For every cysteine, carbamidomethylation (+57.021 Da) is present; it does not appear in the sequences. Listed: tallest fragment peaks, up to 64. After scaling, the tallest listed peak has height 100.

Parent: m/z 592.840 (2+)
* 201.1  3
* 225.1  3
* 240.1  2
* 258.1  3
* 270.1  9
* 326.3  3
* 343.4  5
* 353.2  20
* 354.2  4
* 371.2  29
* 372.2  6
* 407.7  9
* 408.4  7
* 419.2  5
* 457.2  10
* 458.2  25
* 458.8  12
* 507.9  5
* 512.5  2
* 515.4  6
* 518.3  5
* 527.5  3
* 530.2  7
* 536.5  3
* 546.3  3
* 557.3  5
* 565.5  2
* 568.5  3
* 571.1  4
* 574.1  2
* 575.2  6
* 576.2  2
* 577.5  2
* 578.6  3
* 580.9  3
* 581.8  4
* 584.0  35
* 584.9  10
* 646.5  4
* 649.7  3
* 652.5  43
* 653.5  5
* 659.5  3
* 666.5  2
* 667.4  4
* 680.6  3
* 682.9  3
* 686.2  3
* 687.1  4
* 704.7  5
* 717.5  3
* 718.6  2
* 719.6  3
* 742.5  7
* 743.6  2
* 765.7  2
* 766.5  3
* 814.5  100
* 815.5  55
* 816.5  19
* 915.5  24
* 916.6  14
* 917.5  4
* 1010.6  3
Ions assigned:
mz,ion
270.1,b(3)+
353.2,b(4)-H2O+
371.2,b(4)+
372.2,b(4)+ 13C
407.7,y(7)++
419.2,y(3)+
458.2,y(8)++
518.3,y(4)+
584.0,parent-H2O++
646.5,y(5)+
667.4,b(7)+
717.5,y(6)+
766.5,b(8)+
814.5,y(7)+
815.5,y(7)+ 13C
915.5,y(8)+
916.6,y(8)+ 13C
1010.6,b(10)+
Candidate sequences:
1) LGVTPAQVMIR (high)
PTMs: none; Explained intensity: 60%; Backbone bonds with an ion: 7 of 10; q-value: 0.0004; Protein: NADP-dependent oxidoreductase domain-containing protein (CHLRE_16g692800v5, A8JBH9); Neutral mass: 1183.665 Da; Residues whose order the peaks leave open: L1-V3, M9-I10

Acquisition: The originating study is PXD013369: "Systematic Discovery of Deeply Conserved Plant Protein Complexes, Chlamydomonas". The sample material stems from Chlamydomonas reinhardtii. Sample conditions: run type: fraction series; strain: UTEX 2337 (cell wall-less); material: whole cells; extract: nuclear extract (CelLytic PN kit); method: size exclusion fractionation (BioSep-SEC-s4000), Orbitrap Fusion; fraction: 34. The digestion used trypsin. The fragment scans are low resolution (about ±0.5 m/z).